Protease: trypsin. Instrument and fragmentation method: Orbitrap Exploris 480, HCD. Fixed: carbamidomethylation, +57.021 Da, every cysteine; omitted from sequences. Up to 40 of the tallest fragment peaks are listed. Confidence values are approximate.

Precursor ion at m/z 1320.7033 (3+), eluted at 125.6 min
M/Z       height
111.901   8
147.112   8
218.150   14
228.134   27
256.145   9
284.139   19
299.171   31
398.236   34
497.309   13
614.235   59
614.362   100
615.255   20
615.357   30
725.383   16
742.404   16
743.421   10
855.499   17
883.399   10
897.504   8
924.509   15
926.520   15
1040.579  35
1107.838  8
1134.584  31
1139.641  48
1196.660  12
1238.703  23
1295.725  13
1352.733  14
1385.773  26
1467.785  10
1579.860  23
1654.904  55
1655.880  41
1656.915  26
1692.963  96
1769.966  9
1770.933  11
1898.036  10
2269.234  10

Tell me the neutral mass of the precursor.
Take the m/z, subtract 1.00728, multiply what remains by 3, and you get 3959.088 Da.

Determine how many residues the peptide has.
37 residues.

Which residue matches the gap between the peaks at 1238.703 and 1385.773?
Measured gap 147.070 versus residue mass 147.068: a match to phenylalanine (F).

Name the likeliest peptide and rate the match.
VQAVVGELQGEKIDIIPWSQDPATFVVNALQPAEVAK
Posterior probability: 99%
Also possible: none

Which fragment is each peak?
y1	147.112
y2	218.150
b2	228.134
PW-CO internal	256.145
PW internal	284.139
b3	299.171
b4	398.236
b5	497.309
y6	614.362
y7-NH3	725.383
y7	742.404
y8	855.499
b9	924.509
y9	926.520
y10	1040.579
y21^2+	1134.584
y11	1139.641
y12	1238.703
y25-H2O^2+	1352.733
y13	1385.773
b15	1579.860
y16	1654.904
b16	1692.963
y17	1769.966
y18	1898.036

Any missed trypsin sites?
1 found, after K12.